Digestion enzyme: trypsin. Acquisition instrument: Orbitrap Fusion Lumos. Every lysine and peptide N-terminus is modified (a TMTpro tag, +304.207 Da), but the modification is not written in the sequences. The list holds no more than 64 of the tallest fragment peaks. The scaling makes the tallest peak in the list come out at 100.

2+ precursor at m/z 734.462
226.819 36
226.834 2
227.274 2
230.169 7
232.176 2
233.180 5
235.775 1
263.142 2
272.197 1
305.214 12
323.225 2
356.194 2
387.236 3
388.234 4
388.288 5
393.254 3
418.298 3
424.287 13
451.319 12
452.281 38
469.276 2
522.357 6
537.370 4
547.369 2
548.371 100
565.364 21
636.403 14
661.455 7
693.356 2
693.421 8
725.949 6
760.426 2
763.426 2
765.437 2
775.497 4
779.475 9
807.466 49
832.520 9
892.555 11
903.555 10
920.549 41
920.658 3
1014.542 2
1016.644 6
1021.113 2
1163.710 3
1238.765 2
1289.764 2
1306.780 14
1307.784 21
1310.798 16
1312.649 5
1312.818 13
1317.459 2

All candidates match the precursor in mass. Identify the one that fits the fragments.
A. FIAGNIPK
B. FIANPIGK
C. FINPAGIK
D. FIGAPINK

FIAGNIPK, option A.

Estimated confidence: 0.99
Labelled peaks: 548.371: y2; 807.466: b5; 920.549: b6; 452.281: b1; 565.364: b2; 636.403: b3; 424.287: a1; 451.319: y1; 305.214: tag ion; 892.555: a6; 903.555: y6; 832.520: y5; 779.475: a5; 693.421: b4; 661.455: y3; 725.949: prec-NH3(2+); 1016.644: y7; 537.370: a2; 775.497: y4; 356.194: int(IAGN)